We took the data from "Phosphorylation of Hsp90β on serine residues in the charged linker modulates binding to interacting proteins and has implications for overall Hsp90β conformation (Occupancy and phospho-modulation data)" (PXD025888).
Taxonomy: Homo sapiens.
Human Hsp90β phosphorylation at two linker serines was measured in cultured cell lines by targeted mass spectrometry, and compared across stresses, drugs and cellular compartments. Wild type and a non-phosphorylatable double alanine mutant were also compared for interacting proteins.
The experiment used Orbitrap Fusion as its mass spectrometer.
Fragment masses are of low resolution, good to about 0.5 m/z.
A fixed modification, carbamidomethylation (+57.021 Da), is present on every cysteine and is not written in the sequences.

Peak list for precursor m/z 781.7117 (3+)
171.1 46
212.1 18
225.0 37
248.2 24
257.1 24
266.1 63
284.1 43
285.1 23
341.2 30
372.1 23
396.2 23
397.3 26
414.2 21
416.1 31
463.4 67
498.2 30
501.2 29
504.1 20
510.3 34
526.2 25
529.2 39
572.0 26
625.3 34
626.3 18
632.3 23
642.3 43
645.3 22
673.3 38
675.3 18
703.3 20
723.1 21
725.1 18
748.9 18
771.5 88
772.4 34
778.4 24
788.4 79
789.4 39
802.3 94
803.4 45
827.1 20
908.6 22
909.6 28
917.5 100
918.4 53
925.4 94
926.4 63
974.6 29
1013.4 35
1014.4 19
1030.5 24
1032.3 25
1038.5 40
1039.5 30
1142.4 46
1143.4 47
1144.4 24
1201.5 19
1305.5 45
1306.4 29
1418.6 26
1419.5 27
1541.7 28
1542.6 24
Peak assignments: 171.1 (b2), 284.1 (y2), 372.1 (b4-NH3), 397.3 (y3), 463.4 (y7 2+), 498.2 (b9-H2O 2+ or a5), 510.3 (y4), 526.2 (b5), 572.0 (b10 2+), 625.3 (y5), 626.3 (y5 13C), 645.3 (a6), 673.3 (b6), 723.1 (y11 2+), 725.1 (y17 3+), 748.9 (y18 3+), 771.5 (y12 2+), 778.4 (b13 2+), 788.4 (y6), 789.4 (y6 13C), 802.3 (b7), 803.4 (b7 13C), 827.1 (y13-H2O 2+), 908.6 (b15-H2O 2+), 909.6 (y14 2+), 917.5 (b15 2+), 925.4 (y7), 926.4 (y7 13C), 1013.4 (b9), 1014.4 (b9 13C), 1030.5 (b17 2+), 1038.5 (y8), 1039.5 (y8 13C), 1142.4 (b10), 1201.5 (y9), 1305.5 (b11), 1306.4 (b11 13C), 1418.6 (b12), 1419.5 (b12 13C), 1541.7 (y12), 1542.6 (y12 13C)
Match: VAMSHFEPNEYIHYDLLEK(+8) (prob. 99%)
Modifications: a heavy SILAC label on K19
Monoisotopic mass: 2342.1133 Da
Explained intensity: 69%
Bonds covered: 15 of 18
Protein's organism: Homo sapiens